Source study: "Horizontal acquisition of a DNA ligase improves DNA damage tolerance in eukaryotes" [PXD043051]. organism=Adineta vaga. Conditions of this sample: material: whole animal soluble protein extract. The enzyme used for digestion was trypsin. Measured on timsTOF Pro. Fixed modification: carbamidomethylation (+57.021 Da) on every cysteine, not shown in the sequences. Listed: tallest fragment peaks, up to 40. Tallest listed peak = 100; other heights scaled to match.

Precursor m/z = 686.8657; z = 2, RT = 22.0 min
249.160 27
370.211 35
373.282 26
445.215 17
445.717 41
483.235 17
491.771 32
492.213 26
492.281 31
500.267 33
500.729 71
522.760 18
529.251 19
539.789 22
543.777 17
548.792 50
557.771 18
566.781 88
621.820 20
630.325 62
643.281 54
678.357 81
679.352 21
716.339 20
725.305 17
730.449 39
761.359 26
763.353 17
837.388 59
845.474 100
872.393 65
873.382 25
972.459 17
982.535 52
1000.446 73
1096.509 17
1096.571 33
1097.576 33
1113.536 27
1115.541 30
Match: IYNHDTQQLIK (very strong)
Mods: none | Elemental formula: C61H97N17O19 | Matched intensity: 64% | Cleavages seen: 8 of 10 | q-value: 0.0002 | Observed mass: 1371.717 Da
Marked peaks:
a2	249.160
int(QQL)	370.211
y3	373.282
y8^2	491.771
b8-17^2	492.213
b8^2	500.729
y9-18^2	539.789
y9^2	548.792
y10^2	630.325
b5	643.281
prec-17^2	678.357
y6	730.449
y7	845.474
b7	872.393
a8	972.459
y8	982.535
b8	1000.446
b9-17	1096.509
y9	1096.571
y9+i	1097.576
b9	1113.536